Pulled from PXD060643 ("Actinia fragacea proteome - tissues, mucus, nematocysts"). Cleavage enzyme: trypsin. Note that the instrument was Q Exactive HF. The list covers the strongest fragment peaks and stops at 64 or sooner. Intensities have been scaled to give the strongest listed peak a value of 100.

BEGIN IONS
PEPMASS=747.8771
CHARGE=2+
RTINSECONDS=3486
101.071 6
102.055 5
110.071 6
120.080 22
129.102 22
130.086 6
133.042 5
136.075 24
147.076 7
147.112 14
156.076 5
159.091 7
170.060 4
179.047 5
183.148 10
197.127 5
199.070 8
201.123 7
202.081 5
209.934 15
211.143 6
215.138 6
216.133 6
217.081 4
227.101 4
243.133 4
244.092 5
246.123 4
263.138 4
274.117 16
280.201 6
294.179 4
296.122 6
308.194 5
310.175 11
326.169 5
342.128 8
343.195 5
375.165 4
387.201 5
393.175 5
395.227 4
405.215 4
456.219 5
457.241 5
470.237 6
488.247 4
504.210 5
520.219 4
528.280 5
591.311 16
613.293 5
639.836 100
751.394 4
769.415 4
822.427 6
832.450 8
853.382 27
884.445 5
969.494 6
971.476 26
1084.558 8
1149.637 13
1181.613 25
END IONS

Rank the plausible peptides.
ESPPISDLQAFYK
Estimated probability: 0.99

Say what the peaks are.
[(101.071, "imm(Q)"), (102.055, "a1"), (120.080, "imm(F)"), (129.102, "y1-H2O"), (130.086, "y1-NH3"), (136.075, "imm(Y)"), (147.112, "y1"), (183.148, "internal PI-CO"), (199.070, "b2-H2O"), (201.123, "internal IS"), (211.143, "internal PI"), (217.081, "b2"), (296.122, "b3-H2O"), (308.194, "internal PPI"), (310.175, "y2"), (393.175, "b4-H2O"), (395.227, "internal SPPI"), (457.241, "y3"), (528.280, "y4"), (591.311, "y10++"), (639.836, "y11++"), (769.415, "y6"), (884.445, "y7"), (971.476, "y8"), (1084.558, "y9"), (1181.613, "y10")]

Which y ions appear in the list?
y1, y2, y3, y4, y6, y7, y8, y9, y10 and y11.

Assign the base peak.
m/z 639.836 is labelled y11++, which refers to the last 11 residues (PPISDLQAFYK), charge 2+.

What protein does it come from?
arginine--tRNA ligase (LOC116289578, A0A6P8HB84, Actinia tenebrosa), residues 325 to 337.